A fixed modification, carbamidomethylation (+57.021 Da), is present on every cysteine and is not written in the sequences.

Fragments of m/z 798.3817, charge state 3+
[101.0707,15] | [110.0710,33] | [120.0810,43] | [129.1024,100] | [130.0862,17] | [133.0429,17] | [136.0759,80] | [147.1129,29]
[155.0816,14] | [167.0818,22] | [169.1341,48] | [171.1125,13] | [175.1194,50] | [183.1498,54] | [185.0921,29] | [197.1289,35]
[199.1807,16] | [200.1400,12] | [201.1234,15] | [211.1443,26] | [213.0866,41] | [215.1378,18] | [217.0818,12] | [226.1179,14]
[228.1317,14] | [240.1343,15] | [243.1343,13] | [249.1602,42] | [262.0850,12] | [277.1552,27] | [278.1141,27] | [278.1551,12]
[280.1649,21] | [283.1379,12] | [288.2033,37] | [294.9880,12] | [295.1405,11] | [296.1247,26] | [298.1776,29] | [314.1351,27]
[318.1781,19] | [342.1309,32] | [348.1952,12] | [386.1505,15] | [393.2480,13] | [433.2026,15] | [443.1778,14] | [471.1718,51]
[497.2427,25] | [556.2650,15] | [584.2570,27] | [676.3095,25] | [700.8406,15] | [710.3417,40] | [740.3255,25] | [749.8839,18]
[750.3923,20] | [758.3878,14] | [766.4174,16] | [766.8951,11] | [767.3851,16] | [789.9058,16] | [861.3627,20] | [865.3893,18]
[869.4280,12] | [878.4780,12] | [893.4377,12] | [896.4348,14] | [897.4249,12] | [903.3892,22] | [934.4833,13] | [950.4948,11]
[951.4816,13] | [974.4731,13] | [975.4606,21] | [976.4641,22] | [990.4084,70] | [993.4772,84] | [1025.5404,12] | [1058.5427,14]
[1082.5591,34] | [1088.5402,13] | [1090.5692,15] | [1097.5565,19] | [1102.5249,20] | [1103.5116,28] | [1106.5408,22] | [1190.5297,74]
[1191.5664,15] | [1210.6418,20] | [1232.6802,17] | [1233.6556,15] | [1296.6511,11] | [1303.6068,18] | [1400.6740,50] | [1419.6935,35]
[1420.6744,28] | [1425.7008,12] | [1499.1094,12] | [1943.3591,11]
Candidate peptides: {"PDEEIYNLPSELPGSRYDGNK": 0.99}
PTMs: none; Theoretical neutral mass: 2392.1183 Da; Matched intensity: 39%; Residues the ladder does not order: P1-D2, Y6-N7, P9-E11, G14-Y17, G19-N20
Marked peaks:
129.1024 y1-H2O
130.0862 y1-NH3
136.0759 imm Y
147.1129 y1
185.0921 a2
213.0866 b2
280.1649 internal LPS-H2O
298.1776 internal LPS
314.1351 a3
318.1781 y3
342.1309 b3
433.2026 y4
443.1778 a4
471.1718 b4
497.2427 y9++
556.2650 a5
584.2570 b5
676.3095 internal PGSRYD
710.3417 y13++
758.3878 y14-NH3++
766.8951 y14++
861.3627 b7
896.4348 y8
975.4606 y9-H2O
976.4641 y9-NH3
993.4772 y9
1088.5402 y10-H2O
1106.5408 y10
1400.6740 b12
1419.6935 y13

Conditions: Conditions of this sample: run type: standard. Note that fragmentation was by HCD. The peptides are synthetic standards.